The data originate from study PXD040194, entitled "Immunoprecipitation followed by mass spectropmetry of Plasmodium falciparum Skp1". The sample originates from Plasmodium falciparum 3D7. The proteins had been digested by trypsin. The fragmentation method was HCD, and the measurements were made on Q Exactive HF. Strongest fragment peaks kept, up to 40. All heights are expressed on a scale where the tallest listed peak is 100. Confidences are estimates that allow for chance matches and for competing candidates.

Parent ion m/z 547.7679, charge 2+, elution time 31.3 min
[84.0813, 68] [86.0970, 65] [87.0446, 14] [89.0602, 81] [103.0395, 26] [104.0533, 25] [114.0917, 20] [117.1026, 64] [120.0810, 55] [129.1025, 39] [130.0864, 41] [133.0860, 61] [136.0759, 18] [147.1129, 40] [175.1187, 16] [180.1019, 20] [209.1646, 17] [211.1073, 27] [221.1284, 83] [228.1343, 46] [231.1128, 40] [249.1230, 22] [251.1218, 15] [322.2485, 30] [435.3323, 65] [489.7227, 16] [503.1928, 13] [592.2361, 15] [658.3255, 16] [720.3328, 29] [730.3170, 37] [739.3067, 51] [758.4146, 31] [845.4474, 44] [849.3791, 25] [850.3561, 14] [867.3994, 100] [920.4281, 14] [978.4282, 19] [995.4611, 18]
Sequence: VQFFADFAK, carrying a sodium ion in place of a proton (+21.982 Da) at an undetermined site (0.90)
Measured neutral mass: 1093.521 Da
Fragment assignments:
147.1129 → y1
720.3328 → y6
867.3994 → y7
995.4611 → y8
228.1343 → b2
730.3170 → b6
129.1025 → y1-H2O
130.0864 → y1-NH3
978.4282 → y8-NH3
489.7227 → y8-NH3 2+
211.1073 → b2-NH3
503.1928 → internal FFAD(na)
84.0813 → imm(K-NH3)
120.0810 → imm(F)